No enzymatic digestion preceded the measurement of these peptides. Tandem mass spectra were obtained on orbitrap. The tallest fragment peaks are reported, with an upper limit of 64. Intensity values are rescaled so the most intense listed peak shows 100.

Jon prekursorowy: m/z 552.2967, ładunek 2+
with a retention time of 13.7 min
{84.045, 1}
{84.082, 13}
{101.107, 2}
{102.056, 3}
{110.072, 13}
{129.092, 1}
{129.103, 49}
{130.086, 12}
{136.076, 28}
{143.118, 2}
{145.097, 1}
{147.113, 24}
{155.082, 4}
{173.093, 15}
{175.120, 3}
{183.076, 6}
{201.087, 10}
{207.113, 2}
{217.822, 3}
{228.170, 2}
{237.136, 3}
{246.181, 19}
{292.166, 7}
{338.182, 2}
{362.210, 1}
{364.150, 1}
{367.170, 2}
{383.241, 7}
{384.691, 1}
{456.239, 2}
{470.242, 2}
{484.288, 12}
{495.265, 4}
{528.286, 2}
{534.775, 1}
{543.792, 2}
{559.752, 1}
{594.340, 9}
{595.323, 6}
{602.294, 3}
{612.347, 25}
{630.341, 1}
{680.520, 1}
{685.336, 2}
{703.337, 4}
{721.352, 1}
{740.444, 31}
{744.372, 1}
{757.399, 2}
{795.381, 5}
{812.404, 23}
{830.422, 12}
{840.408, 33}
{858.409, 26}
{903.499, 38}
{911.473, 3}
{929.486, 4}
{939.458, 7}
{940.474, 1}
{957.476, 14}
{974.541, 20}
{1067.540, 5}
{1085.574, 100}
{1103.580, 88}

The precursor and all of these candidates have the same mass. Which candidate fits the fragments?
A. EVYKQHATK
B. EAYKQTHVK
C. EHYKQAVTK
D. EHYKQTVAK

It is B, EAYKQTHVK.

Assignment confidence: very strong
Fragment ions: 147.113: y_1; 246.181: y_2; 383.241: y_3; 484.288: y_4; 612.347: y_5; 740.444: y_6; 903.499: y_7; 974.541: y_8; 201.087: b_2; 364.150: b_3; 721.352: b_6; 858.409: b_7; 957.476: b_8; 129.103: y_1-H2O; 130.086: y_1-NH3; 228.170: y_2-H2O; 594.340: y_5-H2O; 595.323: y_5-NH3; 362.210: y_6-NH3++; 183.076: b_2-H2O; 602.294: b_5-H2O; 703.337: b_6-H2O; 840.408: b_7-H2O; 939.458: b_8-H2O; 470.242: b_8-H2O++; 102.056: a_1; 173.093: a_2; 830.422: a_7; 929.486: a_8; 1103.580: precursor; 237.136: internal-HV; 292.166: internal-YK; 338.182: internal-THV; 367.170: internal-QTH; 495.265: internal-KQTH; 84.045: imm(E-H2O); 84.082: imm(K-NH3); 101.107: imm(K); 110.072: imm(H); 136.076: imm(Y)